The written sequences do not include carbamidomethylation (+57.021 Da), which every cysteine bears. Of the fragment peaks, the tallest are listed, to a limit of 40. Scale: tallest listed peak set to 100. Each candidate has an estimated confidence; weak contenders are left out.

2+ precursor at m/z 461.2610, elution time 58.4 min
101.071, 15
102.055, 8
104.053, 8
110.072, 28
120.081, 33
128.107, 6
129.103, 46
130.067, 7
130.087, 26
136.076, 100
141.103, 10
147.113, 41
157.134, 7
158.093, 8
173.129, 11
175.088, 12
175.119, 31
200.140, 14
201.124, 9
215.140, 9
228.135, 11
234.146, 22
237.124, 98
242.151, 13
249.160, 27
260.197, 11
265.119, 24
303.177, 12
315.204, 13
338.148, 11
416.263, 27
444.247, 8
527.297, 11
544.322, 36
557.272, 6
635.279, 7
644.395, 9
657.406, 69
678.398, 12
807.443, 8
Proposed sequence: TYLQLAGR
Confidence in the match: firm
Modified residues: none; Formula: C41H68N12O12; Monoisotopic mass: 920.5080 Da; Precursor error: -0.6 ppm; Share of listed intensity explained: 51%; Species: Bombyx mori; Measured neutral mass: 920.507 Da; Order not fixed by the main ion series: T1-Y2, A6-G7
Fragment matches:
101.071, 15 Imm-Q
102.055, 8 unknown
104.053, 8 unknown
110.072, 28 unknown
120.081, 33 unknown
128.107, 6 unknown
129.103, 46 unknown
130.067, 7 unknown
130.087, 26 unknown
136.076, 100 Imm-Y
141.103, 10 unknown
147.113, 41 unknown
157.134, 7 unknown
158.093, 8 y1-NH3
173.129, 11 unknown
175.088, 12 unknown
175.119, 31 y1
200.140, 14 unknown
201.124, 9 unknown
215.140, 9 unknown
228.135, 11 unknown
234.146, 22 unknown
237.124, 98 a2
242.151, 13 LQ internal
249.160, 27 unknown
260.197, 11 unknown
265.119, 24 b2
303.177, 12 y3
315.204, 13 unknown
338.148, 11 unknown
416.263, 27 y4
444.247, 8 unknown
527.297, 11 y5-NH3
544.322, 36 y5
557.272, 6 unknown
635.279, 7 unknown
644.395, 9 unknown
657.406, 69 y6
678.398, 12 unknown
807.443, 8 unknown

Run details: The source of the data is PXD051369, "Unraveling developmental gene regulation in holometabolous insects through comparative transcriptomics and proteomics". The origin of the sample is Bombyx mori. The sample: material: whole animal; time: pupa, day 3 post-pupation; stage: pupa. Digestion: trypsin. Acquisition: HCD on Orbitrap Exploris 480.